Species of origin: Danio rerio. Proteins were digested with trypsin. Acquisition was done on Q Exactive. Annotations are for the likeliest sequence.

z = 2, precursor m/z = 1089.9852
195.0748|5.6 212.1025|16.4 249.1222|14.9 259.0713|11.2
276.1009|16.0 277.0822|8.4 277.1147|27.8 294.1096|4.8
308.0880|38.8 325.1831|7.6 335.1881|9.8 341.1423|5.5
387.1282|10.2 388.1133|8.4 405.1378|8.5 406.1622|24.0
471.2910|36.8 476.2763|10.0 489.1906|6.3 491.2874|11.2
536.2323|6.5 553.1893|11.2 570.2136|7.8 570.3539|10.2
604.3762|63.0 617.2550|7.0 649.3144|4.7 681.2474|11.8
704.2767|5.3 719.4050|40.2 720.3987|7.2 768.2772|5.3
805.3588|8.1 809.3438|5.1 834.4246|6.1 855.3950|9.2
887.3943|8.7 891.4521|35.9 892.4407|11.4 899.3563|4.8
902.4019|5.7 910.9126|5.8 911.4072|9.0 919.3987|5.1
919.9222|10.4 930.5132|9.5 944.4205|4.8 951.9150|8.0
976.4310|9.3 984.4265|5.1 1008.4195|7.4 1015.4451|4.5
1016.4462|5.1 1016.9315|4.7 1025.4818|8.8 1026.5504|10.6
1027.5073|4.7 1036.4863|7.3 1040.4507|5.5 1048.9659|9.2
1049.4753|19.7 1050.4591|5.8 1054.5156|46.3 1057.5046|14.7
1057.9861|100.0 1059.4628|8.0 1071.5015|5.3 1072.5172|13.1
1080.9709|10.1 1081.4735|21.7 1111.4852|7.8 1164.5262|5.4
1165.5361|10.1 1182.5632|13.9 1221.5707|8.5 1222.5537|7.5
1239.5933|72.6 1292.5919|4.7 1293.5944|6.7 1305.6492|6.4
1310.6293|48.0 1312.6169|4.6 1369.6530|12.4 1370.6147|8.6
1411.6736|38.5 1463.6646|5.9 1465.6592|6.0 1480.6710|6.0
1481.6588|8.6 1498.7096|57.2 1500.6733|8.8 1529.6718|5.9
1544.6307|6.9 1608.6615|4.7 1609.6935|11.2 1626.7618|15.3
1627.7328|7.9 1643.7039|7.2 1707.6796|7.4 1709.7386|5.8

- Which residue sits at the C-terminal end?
  Lysine, symbol K.

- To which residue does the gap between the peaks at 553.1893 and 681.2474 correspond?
  The spacing of 128.0581 matches glutamine (Q), whose residue mass is 128.0586.

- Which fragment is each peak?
  335.1881 is y3 +STK | 491.2874 is y4 +R | 604.3762 is y5 +L | 719.4050 is y6 +D | 834.4246 is y7 +D | 891.4521 is y8 +G | 1054.5156 is y9 +Y | 1182.5632 is y10 +Q | 1239.5933 is y11 +G | 1310.6293 is y12 +A | 1411.6736 is y13 +T | 1498.7096 is y14 +S | 1626.7618 is y15 +Q | 887.3943 is y16++ +M[+15.9949] | 951.9150 is y17++ +E | 1016.4462 is y18++ +E | 277.1147 is b2 +FE | 406.1622 is b3 +E | 553.1893 is b4 +M[+15.9949] | 681.2474 is b5 +Q | 768.2772 is b6 +S | 1016.9315 is b18++ | 1036.4863 is y9-H2O | 1165.5361 is y10-NH3 | 1221.5707 is y11-H2O | 1222.5537 is y11-NH3 | 1292.5919 is y12-H2O | 1293.5944 is y12-NH3 | 1480.6710 is y14-H2O | 1481.6588 is y14-NH3 | 805.3588 is y15-NH3++ | 919.9222 is y17-CH4SO++ | 617.2550 is b5-CH4SO | 1008.4195 is b18-NH3++ | 249.1222 is a2 | 1057.9861 is precursor-CH4SO++ | 1080.9709 is precursor-H2O++ | 1081.4735 is precursor-NH3++ | 259.0713 is int. EM[+15.9949]-H2O | 276.1009 is int. M[+15.9949]Q | 277.0822 is int. EM[+15.9949]

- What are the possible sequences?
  {"FEEM[+15.9949]QSTAGQYGDDLRSTK": "99%"}
Probable second peptide in the scan: KYEDIC[+57.0215]PSTHNM[+15.9949]DVPNIK, 2+, precursor 1089.01. Ions: 471.2910 is y4 | 536.2323 is b4 | 570.3539 is y5 | 649.3144 is b5 | 809.3438 is b6